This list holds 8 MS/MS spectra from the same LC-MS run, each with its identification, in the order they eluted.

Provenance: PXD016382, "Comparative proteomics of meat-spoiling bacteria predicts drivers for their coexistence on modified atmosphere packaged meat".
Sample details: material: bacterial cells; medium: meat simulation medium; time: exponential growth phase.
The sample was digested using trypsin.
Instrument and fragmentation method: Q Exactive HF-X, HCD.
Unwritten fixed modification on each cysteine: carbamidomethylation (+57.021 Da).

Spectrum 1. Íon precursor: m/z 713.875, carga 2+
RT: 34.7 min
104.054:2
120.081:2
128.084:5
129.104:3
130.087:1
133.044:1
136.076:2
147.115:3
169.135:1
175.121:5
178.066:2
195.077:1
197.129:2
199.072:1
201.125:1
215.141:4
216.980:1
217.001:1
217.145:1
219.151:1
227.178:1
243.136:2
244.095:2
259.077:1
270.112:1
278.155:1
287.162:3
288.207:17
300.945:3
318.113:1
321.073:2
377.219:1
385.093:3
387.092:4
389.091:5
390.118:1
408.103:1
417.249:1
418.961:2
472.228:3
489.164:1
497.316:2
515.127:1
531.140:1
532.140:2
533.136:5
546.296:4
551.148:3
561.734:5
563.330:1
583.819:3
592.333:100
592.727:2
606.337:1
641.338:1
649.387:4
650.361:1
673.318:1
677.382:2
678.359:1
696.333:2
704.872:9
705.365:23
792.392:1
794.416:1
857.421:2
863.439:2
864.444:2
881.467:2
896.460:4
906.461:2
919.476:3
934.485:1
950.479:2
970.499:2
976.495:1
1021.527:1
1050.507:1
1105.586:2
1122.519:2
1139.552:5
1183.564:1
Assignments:
| m/z | ion |
|---|---|
| 175.121 | y1 +R |
| 288.207 | y2 +I |
| 417.249 | y3 +E |
| 546.296 | y4 +E |
| 592.333 | y10++ |
| 244.095 | b2 +QD |
| 881.467 | b8 |
| 1139.552 | b10 +EE |
| 857.421 | y7-NH3 |
| 970.499 | y8-NH3 |
| 583.819 | y10-NH3++ |
| 641.338 | y11-NH3++ |
| 863.439 | b8-H2O |
| 1122.519 | b10-NH3 |
| 704.872 | p-H2O++ |
| 705.365 | p-NH3++ |
| 169.135 | int PV-CO |
| 197.129 | int PV |
| 215.141 | int EI-CO |
| 243.136 | int EI |
| 864.444 | b8-H2O 13C |
Likeliest peptide: QDPVIGRDEEIR
Estimated confidence: 90%
Modified residues: none
Monoisotopic mass: 1425.7212 Da
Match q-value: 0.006
Precursor neutral mass: 1425.735 Da
Probably co-isolated: CCSVNQASAAVMK (2+, m/z 713.33): y1 147.115, y2 278.155, b2 321.073, b3 408.103, y6 606.337, y9 919.476, y11 1105.586

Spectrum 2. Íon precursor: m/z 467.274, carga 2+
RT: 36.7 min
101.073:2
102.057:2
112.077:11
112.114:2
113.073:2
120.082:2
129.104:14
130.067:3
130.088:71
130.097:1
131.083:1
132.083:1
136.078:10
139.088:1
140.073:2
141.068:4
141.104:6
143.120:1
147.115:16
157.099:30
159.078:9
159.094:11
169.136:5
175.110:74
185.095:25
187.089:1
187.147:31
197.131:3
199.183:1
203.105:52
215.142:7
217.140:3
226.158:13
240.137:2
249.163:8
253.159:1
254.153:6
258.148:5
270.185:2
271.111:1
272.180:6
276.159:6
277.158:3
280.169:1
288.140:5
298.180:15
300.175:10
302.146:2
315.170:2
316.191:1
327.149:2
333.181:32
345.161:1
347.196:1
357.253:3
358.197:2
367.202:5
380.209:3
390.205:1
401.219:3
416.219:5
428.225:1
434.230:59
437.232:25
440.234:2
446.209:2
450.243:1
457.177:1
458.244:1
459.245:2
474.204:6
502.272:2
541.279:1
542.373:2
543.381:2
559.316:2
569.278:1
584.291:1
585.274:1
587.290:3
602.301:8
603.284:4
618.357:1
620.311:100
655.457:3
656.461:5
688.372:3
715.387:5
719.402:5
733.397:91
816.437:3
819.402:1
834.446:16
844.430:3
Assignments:
| m/z | ion |
|---|---|
| 147.115 | y1 +K |
| 276.159 | y2 +E |
| 347.196 | y3 +A |
| 618.357 | y6 +SAL |
| 719.402 | y7 +T |
| 215.142 | b2 +TL |
| 316.191 | b3 +T |
| 129.104 | y1-H2O |
| 130.088 | y1-NH3 |
| 258.148 | y2-H2O |
| 197.131 | b2-H2O |
| 298.180 | b3-H2O |
| 187.147 | a2 |
| 102.057 | E immonium |
Likeliest peptide: TLTSALAEK
Estimated confidence: 98%
Modified residues: none
Monoisotopic mass: 932.5179 Da
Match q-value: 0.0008
From protein: Uncharacterized protein (RAK27_03015, A0AAW9JY48)
Precursor neutral mass: 932.533 Da
Probably co-isolated: TTIWTGEK (2+, m/z 468.25): b2 203.105, y3 333.181, y4 434.230, b4 502.272, y5 620.311, y6 733.397, y7 834.446

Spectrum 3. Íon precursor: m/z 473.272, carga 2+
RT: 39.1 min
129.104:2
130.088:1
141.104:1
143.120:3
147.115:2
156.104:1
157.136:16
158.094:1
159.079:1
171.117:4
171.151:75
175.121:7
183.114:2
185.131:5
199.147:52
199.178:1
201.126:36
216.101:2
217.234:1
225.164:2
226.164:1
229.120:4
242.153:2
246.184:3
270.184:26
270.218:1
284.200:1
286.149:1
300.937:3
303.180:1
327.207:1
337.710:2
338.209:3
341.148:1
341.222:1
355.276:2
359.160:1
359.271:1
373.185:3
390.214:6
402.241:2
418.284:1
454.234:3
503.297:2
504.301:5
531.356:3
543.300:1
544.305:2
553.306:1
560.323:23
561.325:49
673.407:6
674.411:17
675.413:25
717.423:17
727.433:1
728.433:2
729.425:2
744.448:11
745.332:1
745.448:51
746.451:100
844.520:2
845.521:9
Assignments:
| m/z | ion |
|---|---|
| 147.115 | y1 +K |
| 246.184 | y2 +V |
| 359.271 | y3 +I |
| 531.356 | y5 +AT |
| 717.423 | y7 +GE |
| 229.120 | b2 +DI |
| 129.104 | y1-H2O |
| 130.088 | y1-NH3 |
| 201.126 | a2 |
Likeliest peptide: DIGEATIVK
Estimated confidence: 90%
Modified residues: none
Monoisotopic mass: 944.5179 Da
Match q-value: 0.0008
From protein: 3-dehydroquinate synthase (aroB, A0AAW9K1I0)
Precursor neutral mass: 944.529 Da
Probably co-isolated: VVAIGISQR (2+, m/z 471.80): y1 175.121, b2 199.147, b3 270.184, y2 303.180, y3 390.214, y4 503.297, y5 560.323, y6 673.407, y7 744.448

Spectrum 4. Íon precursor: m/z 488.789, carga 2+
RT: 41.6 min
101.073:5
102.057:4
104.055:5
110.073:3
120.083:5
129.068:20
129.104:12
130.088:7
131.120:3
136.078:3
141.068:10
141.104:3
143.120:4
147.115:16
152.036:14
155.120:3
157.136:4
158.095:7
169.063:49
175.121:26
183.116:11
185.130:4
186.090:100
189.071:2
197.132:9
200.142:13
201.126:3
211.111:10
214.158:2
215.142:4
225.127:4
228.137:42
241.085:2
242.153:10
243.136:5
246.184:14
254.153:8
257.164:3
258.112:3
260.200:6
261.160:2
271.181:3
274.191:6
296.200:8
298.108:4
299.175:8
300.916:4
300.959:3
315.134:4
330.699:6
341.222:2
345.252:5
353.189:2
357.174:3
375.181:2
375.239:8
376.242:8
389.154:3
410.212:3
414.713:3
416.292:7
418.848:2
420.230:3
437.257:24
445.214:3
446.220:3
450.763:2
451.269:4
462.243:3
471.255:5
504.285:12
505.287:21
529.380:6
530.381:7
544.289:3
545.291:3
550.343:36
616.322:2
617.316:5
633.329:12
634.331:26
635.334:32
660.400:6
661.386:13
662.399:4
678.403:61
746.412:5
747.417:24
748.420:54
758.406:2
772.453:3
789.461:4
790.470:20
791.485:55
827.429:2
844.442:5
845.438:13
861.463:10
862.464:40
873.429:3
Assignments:
| m/z | ion |
|---|---|
| 175.121 | y1 +R |
| 274.191 | y2 +V |
| 437.257 | y3 +Y |
| 550.343 | y4 +I |
| 678.403 | y5 +Q |
| 791.485 | y6 +I |
| 186.090 | b2 +GQ |
| 299.175 | b3 +I |
| 257.164 | y2-NH3 |
| 420.230 | y3-NH3 |
| 169.063 | b2-NH3 |
| 410.212 | b4-NH3 |
| 158.095 | a2 |
| 271.181 | a3 |
| 101.073 | Q immonium |
| 136.078 | Y immonium |
Likeliest peptide: GQIQIYVR
Estimated confidence: 99%
Modified residues: none
Monoisotopic mass: 975.5502 Da
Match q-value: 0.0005
Precursor neutral mass: 975.563 Da
Probably co-isolated: INIEESIR (2+, m/z 487.28): b2 228.137, b3 341.222, y3 375.239, y4 504.285, y5 633.329, y6 746.412

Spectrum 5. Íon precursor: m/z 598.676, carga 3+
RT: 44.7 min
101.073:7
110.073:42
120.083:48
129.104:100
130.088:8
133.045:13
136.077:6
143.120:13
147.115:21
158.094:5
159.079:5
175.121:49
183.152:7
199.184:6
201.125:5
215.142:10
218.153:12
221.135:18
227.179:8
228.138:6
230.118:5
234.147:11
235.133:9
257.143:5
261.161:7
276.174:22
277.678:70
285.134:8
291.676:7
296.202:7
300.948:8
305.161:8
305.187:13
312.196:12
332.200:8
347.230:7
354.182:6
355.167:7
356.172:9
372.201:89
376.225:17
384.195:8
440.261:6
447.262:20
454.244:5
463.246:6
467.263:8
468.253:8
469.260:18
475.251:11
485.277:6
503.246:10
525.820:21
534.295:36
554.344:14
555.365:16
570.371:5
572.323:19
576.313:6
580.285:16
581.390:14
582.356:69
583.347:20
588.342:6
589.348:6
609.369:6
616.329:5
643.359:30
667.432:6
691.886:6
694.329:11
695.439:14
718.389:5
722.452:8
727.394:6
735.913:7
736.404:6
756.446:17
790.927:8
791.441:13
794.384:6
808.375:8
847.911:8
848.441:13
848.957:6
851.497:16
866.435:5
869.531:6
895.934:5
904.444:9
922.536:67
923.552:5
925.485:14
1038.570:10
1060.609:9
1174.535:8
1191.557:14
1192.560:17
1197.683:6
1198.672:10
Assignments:
| m/z | ion |
|---|---|
| 175.121 | y1 +R |
| 572.323 | y5 |
| 643.359 | y6 +A |
| 756.446 | y7 +I |
| 869.531 | y8 +L |
| 925.485 | b8 |
| 463.246 | b8++ |
| 1038.570 | b9 +L |
| 158.094 | y1-NH3 |
| 354.182 | b6-H2O++ |
| 794.384 | b7-H2O |
| 454.244 | b8-H2O++ |
| 215.142 | a2 |
| 101.073 | Q immonium |
Likeliest peptide: ELDRNPSLLIAAQPTR
Estimated confidence: 90%
Modified residues: none
Monoisotopic mass: 1792.9795 Da
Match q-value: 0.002
Precursor neutral mass: 1793.006 Da
Probably co-isolated: TRNPIIFAFHPSAQNCSAASAK (4+, m/z 597.81): y1 147.115, y2 218.153, y3 305.187, b3 372.201, y4 376.225, y5 447.262, b4 469.260, y6 534.295, y7 694.329, y8 808.375, b9 1060.609, y12 1191.557

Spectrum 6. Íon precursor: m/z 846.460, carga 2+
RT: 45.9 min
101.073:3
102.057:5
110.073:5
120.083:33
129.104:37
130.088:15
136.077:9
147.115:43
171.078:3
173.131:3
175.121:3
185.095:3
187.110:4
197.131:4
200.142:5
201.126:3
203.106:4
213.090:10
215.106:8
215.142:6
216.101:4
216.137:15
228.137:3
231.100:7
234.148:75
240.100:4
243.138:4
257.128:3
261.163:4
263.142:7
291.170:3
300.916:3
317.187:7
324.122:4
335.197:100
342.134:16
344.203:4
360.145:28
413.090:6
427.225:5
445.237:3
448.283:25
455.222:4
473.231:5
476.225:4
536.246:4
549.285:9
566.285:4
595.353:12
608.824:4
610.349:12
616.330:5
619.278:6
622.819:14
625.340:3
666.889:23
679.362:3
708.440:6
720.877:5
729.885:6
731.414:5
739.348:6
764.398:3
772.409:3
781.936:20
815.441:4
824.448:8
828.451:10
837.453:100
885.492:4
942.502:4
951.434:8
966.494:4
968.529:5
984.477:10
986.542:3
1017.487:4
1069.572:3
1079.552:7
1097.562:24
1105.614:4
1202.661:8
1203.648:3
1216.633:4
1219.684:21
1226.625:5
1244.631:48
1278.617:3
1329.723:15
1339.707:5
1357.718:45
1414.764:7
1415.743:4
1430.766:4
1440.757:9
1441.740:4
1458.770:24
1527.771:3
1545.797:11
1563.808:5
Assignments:
| m/z | ion |
|---|---|
| 147.115 | y1 +K |
| 234.148 | y2 +S |
| 335.197 | y3 +T |
| 448.283 | y4 +I |
| 595.353 | y5 +F |
| 708.440 | y6 +L |
| 1219.684 | y10 |
| 610.349 | y10++ |
| 666.889 | y11++ +I |
| 731.414 | y12++ +E |
| 781.936 | y13++ +T |
| 231.100 | b2 +ET |
| 360.145 | b3 +E |
| 473.231 | b4 +I |
| 984.477 | b8 |
| 1097.562 | b9 +L |
| 549.285 | b9++ |
| 1244.631 | b10 +F |
| 622.819 | b10++ |
| 1357.718 | b11 +I |
| 679.362 | b11++ |
| 1458.770 | b12 +T |
| 729.885 | b12++ |
| 1545.797 | b13 +S |
| 129.104 | y1-H2O |
| 130.088 | y1-NH3 |
| 216.137 | y2-H2O |
| 317.187 | y3-H2O |
| 1105.614 | y9-NH3 |
| 1202.661 | y10-NH3 |
| 213.090 | b2-H2O |
| 342.134 | b3-H2O |
| 455.222 | b4-H2O |
| 1079.552 | b9-H2O |
| 1226.625 | b10-H2O |
| 1339.707 | b11-H2O |
| 1440.757 | b12-H2O |
| 1441.740 | b12-NH3 |
| 720.877 | b12-H2O++ |
| 764.398 | b13-H2O++ |
| 102.057 | a1 |
| 203.106 | a2 |
| 445.237 | a4 |
| 1069.572 | a9 |
| 1216.633 | a10 |
| 1329.723 | a11 |
| 1430.766 | a12 |
| 837.453 | p-H2O++ |
| 197.131 | int IT-H2O |
| 215.142 | int IT |
| 243.138 | int EI |
| 261.163 | int LF |
| 625.340 | int PREEL |
| 772.409 | int PREELF |
| 120.083 | F immonium |
Likeliest peptide: ETEIPREELFITSK
Estimated confidence: 99%
Modified residues: none
Monoisotopic mass: 1690.8778 Da
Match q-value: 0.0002
From protein: Aldo/keto reductase (RAK27_15560, A0AAW9K955)
Precursor neutral mass: 1690.905 Da

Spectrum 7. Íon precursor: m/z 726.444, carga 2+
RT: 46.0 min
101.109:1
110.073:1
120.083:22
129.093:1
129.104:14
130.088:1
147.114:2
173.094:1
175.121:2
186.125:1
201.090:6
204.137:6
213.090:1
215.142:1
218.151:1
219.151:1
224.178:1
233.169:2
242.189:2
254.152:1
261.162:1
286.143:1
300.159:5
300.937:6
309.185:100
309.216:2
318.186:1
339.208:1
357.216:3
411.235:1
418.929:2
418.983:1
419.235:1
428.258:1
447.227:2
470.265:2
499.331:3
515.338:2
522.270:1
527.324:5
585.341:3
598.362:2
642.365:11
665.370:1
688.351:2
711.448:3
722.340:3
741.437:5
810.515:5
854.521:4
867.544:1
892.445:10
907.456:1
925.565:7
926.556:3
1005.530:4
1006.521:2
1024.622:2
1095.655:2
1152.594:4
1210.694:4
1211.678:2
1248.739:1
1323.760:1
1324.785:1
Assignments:
| m/z | ion |
|---|---|
| 147.114 | y1 +K |
| 204.137 | y2 +G |
| 585.341 | y6 |
| 642.365 | y7 +G |
| 741.437 | y8 +V |
| 854.521 | y9 +L |
| 925.565 | y10 +A |
| 1024.622 | y11 +V |
| 1095.655 | y12 +A |
| 1210.694 | y13 +D |
| 1323.760 | y14 +L |
| 242.189 | b2 +KL |
| 357.216 | b3 +D |
| 428.258 | b4 +A |
| 527.324 | b5 +V |
| 598.362 | b6 +A |
| 711.448 | b7 +L |
| 810.515 | b8 +V |
| 867.544 | b9 +G |
| 1248.739 | b13 |
| 129.104 | y1-H2O |
| 130.088 | y1-NH3 |
| 186.125 | y2-H2O |
| 224.178 | b2-H2O |
| 339.208 | b3-H2O |
| 411.235 | b4-NH3 |
| 101.109 | a1 |
| 499.331 | a5 |
| 254.152 | int VGP |
| 286.143 | int DAV |
| 300.159 | int LDA |
Likeliest peptide: KLDAVALVGPNGIGK
Estimated confidence: 99%
Modified residues: none
Monoisotopic mass: 1450.8508 Da
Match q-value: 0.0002
From protein: ABC-F family ATP-binding cassette domain-containing protein (RAK27_09130, A0AAW9JU80)
Precursor neutral mass: 1450.873 Da

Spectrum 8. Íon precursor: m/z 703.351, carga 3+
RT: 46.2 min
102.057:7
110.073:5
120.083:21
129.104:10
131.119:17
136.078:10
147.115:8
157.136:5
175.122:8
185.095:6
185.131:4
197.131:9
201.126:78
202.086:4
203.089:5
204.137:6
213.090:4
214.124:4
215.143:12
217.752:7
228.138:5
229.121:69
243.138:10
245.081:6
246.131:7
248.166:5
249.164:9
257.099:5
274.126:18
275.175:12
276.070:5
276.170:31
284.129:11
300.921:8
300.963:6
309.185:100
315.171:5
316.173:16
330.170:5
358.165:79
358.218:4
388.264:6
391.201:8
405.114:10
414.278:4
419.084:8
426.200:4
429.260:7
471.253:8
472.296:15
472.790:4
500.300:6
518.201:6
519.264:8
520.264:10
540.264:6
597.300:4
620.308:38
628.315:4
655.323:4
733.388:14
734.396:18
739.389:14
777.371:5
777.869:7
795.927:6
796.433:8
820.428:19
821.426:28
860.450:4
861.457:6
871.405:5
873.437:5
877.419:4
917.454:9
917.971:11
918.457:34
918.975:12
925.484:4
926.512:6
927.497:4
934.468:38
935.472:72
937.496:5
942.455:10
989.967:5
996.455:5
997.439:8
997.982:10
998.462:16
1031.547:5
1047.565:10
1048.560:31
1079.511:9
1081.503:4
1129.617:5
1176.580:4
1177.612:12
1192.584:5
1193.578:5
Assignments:
| m/z | ion |
|---|---|
| 147.115 | y1 +K |
| 248.166 | y2 +T |
| 628.315 | y5 +NHE |
| 871.405 | y7 +NE |
| 1079.511 | y9 +HA |
| 1192.584 | y10 +I |
| 739.389 | y13++ +ATL |
| 795.927 | y14++ +I |
| 860.450 | y15++ +E |
| 917.971 | y16++ +D |
| 997.982 | y17++ +C |
| 274.126 | b2 +IC |
| 518.201 | b4 +DE |
| 129.104 | y1-H2O |
| 246.131 | a2 |
| 102.057 | E immonium |
| 110.073 | H immonium |
| 796.433 | y14++ 13C |
| 1193.578 | y10 13C |
Likeliest peptide: ICDEIATLIHANENHETK
Estimated confidence: 90%
Modified residues: only the fixed ones
Monoisotopic mass: 2107.0004 Da
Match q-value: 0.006
From protein: FadR/GntR family transcriptional regulator (RAK27_02880, A0AAW9JSP5)
Precursor neutral mass: 2107.031 Da
Probably co-isolated: DLEINSITQDTR (2+, m/z 702.86): y1 175.122, b2 229.121, y2 276.170, b3 358.165, y3 391.201, b4 471.253, y4 519.264, y5 620.308, y7 820.428, y8 934.468, y9 1047.565